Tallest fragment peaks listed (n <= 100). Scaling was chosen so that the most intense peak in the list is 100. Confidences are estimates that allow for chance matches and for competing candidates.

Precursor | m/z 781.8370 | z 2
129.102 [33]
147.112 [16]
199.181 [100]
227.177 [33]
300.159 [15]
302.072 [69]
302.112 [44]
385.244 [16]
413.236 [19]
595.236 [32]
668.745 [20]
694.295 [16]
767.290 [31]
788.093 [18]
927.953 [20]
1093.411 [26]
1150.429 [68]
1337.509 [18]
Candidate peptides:
1) LLGEGPNDGDGDM(+15.99)EK	strong
Molecular formula: C62H99N17O28S | Theoretical neutral mass: 1561.6566 Da | Matched intensity: 66% | Cleavages seen: 6 of 14 | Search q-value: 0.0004 | Order not fixed by the main ion series: G3-E4, P6-D8, G9-D10, G11-E14
Annotated peaks:
m/z 129.102: y_1-H2O
m/z 147.112: y_1
m/z 199.181: a_2
m/z 227.177: b_2
m/z 385.244: a_4
m/z 413.236: b_4
m/z 595.236: y_5
m/z 668.745: y_13++
m/z 767.290: y_7
m/z 1093.411: y_10
m/z 1150.429: y_11

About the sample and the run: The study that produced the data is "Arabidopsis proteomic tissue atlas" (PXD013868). Source organism: Arabidopsis thaliana. Sample details: strain: Columbia-0; genotype: wild type. The digestion used trypsin. The peptide ions were fragmented by HCD; the mass spectrometer was Q Exactive HF.